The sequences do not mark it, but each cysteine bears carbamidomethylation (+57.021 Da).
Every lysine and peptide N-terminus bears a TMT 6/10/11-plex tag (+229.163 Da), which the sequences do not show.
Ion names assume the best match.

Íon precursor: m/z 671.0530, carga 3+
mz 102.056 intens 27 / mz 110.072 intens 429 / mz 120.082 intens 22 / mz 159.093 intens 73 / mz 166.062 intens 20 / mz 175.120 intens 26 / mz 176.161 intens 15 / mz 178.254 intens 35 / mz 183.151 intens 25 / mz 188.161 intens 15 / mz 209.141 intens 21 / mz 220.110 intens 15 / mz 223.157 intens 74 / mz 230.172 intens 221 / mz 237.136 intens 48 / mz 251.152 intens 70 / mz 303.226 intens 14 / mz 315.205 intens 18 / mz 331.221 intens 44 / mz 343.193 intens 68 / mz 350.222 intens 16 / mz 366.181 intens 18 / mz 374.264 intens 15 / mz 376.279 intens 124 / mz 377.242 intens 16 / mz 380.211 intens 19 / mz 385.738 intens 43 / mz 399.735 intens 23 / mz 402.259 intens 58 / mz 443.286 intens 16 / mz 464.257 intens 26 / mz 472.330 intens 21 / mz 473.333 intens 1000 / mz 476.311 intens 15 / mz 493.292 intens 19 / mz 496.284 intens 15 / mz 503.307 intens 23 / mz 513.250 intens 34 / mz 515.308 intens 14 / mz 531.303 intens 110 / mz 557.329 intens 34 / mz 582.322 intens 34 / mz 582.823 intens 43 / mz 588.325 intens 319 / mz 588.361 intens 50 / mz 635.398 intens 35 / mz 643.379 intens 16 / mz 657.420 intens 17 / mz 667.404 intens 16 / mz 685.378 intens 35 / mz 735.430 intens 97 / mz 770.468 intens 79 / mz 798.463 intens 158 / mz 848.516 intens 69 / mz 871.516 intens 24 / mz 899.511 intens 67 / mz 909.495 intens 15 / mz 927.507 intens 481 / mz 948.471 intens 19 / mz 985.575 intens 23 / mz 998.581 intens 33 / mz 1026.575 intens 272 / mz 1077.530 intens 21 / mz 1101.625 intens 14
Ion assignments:
ion	m/z
y(1)	376.279
y(2)	473.333
y(3)	588.361
y(4)	735.430
y(5)	848.516
y(6)	985.575
y(6)++	493.292
b(1)	331.221
b(2)	402.259
b(3)	531.303
b(4)	588.325
b(5)	685.378
b(6)	798.463
b(7)	927.507
b(8)	1026.575
b(9)++	582.322
b(7)-H2O	909.495
a(1)	303.226
a(2)	374.264
a(3)	503.307
a(6)	770.468
a(7)	899.511
a(8)	998.581
internal VH-CO	209.141
internal HL-CO	223.157
internal VH	237.136
internal HL	251.152
internal VHL	350.222
internal EVH	366.181
internal HLFD	513.250
imm E	102.056
imm H	110.072
imm F	120.082
intact tag	230.172
b(9)++ M+1	582.823
Peptide: TAEGPIEVHLFDPK
Confidence in the match: 0.99
Also possible: nothing close
Matched intensity: 85%
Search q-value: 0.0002
Protein's organism: Desulfitobacterium hafniense
Measured neutral mass: 2010.137 Da
Order not fixed by the main ion series: none

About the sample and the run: The sample was obtained from Desulfitobacterium hafniense DCB-2. Experimental condition: strain: DCB-2; material: cells; extract: OFF-Gel peptide fraction; fraction: 02. The digestion used trypsin. Fragmentation by HCD; spectra measured on Orbitrap Fusion Lumos.